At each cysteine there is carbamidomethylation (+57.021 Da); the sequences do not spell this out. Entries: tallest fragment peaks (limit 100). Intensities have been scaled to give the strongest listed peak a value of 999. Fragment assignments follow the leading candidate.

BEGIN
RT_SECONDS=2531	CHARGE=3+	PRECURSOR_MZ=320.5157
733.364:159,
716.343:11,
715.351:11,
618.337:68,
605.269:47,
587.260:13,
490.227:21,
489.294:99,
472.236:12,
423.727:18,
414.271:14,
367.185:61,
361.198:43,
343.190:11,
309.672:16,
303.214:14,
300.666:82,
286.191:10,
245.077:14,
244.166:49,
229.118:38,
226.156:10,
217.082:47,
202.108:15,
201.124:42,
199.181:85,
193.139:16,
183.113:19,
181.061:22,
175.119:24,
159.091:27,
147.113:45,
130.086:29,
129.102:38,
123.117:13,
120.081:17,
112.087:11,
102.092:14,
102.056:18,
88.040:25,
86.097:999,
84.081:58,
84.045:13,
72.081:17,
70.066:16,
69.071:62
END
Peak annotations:
* 84.045 = imm E-H2O
* 84.081 = imm K-NH3
* 86.097 = imm L/I
* 88.040 = imm D
* 102.056 = imm E
* 112.087 = imm R-NH3
* 129.102 = y1-H2O
* 130.086 = y1-NH3
* 147.113 = y1
* 159.091 = imm W
* 199.181 = a2
* 201.124 = internal ID-CO
* 217.082 = internal DE-CO
* 229.118 = internal ID
* 245.077 = internal DE
* 286.191 = y2-NH3
* 300.666 = y4-H2O^2
* 303.214 = y2
* 309.672 = y4^2
* 343.190 = internal WR
* 367.185 = y5^2
* 423.727 = y6^2
* 489.294 = y3
* 587.260 = internal DEWR
* 618.337 = y4
* 715.351 = y5-H2O
* 716.343 = y5-NH3
* 733.364 = y5
Rank 1: IIDEWRK - 99%
Monoisotopic mass: 958.5236 Da; Precursor mass error: +1.7 ppm; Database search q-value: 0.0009; Source protein: Myosin-4 (unc-54, P02566); Position in protein: 1461-1467; Observed mass: 958.525 Da; Order taken from the database: none

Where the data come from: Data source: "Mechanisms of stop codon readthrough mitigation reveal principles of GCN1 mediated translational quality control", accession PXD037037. Species listed for the study: Caenorhabditis elegans and Homo sapiens. For digestion, trypsin was used. Note that the data were acquired on Q Exactive HF with HCD fragmentation.